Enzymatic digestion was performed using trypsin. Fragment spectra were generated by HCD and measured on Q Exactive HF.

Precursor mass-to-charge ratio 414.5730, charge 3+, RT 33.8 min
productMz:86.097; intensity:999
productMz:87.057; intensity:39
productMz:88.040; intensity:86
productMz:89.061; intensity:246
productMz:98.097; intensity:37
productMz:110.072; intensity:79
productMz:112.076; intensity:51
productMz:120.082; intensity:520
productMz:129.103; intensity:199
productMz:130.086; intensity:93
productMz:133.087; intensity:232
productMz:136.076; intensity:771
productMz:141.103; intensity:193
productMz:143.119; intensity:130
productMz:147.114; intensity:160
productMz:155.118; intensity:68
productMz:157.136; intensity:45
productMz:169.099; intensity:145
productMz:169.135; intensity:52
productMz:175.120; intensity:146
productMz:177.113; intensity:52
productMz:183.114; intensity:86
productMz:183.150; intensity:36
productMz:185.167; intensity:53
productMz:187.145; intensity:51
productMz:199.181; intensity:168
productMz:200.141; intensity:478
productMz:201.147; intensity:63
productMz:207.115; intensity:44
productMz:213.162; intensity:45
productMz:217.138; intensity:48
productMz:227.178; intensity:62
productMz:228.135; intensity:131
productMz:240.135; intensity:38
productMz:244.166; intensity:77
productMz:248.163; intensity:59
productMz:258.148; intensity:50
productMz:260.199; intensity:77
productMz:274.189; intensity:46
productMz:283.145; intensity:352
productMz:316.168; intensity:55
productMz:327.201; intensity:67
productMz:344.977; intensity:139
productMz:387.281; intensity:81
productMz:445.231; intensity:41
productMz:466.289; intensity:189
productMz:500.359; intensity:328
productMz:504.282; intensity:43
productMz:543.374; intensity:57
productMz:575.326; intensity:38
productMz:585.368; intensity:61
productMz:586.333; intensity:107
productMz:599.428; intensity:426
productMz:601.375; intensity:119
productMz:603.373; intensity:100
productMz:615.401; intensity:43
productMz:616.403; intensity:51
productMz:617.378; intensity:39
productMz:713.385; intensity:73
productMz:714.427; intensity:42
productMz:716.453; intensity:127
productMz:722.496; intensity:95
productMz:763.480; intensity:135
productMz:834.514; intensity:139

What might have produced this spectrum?
1) YFPAFEKVLK: 99%

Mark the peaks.
147.114 = y1+ | 260.199 = y2+ | 616.403 = y5+ | 763.480 = y6+ | 834.514 = y7+ | 466.289 = y8++ | 129.103 = y1-H2O+ | 130.086 = y1-NH3+ | 283.145 = a2+ | 316.168 = int FPA | 504.282 = int FEKV | 86.097 = immonium L/I | 120.082 = immonium F | 136.076 = immonium Y

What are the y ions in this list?
y1, y2, y5, y6, y7 and y8.

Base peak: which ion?
mz=86.097; ion=immonium L/I; description=the immonium ion of leucine or isoleucine